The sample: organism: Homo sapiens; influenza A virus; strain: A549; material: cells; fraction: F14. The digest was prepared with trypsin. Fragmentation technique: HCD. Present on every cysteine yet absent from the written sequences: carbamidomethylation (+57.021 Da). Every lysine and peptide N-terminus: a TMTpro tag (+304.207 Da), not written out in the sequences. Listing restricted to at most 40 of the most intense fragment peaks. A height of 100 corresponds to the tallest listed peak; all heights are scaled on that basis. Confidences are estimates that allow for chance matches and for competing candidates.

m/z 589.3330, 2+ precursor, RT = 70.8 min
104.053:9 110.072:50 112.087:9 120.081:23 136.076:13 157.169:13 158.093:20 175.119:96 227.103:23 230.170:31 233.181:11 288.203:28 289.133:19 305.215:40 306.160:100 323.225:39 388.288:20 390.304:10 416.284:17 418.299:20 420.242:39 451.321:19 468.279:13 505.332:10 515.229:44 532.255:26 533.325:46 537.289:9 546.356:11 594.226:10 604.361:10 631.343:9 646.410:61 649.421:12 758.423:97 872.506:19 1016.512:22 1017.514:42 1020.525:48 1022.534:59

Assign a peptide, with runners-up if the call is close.
DLLPEMR - 0.95

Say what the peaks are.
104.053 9 M immonium
110.072 50 ?
112.087 9 R-17 immonium
120.081 23 ?
136.076 13 ?
157.169 13 ?
158.093 20 y1-17
175.119 96 y1
227.103 23 int(PE)
230.170 31 ?
233.181 11 ?
288.203 28 ?
289.133 19 y2-17
305.215 40 cleaved tag
306.160 100 y2
323.225 39 ?
388.288 20 ?
390.304 10 ?
416.284 17 ?
418.299 20 ?
420.242 39 b1
451.321 19 ?
468.279 13 ?
505.332 10 a2
515.229 44 y4-17
532.255 26 y4
533.325 46 b2
537.289 9 ?
546.356 11 ?
594.226 10 ?
604.361 10 ?
631.343 9 ?
646.410 61 b3
649.421 12 ?
758.423 97 y6
872.506 19 b5
1016.512 22 ?
1017.514 42 ?
1020.525 48 ?
1022.534 59 ?

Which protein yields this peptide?
Ribonuclease T2 (RNASET2, O00584, Homo sapiens), residues 88 to 94.

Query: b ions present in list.
b1, b2, b3 and b5.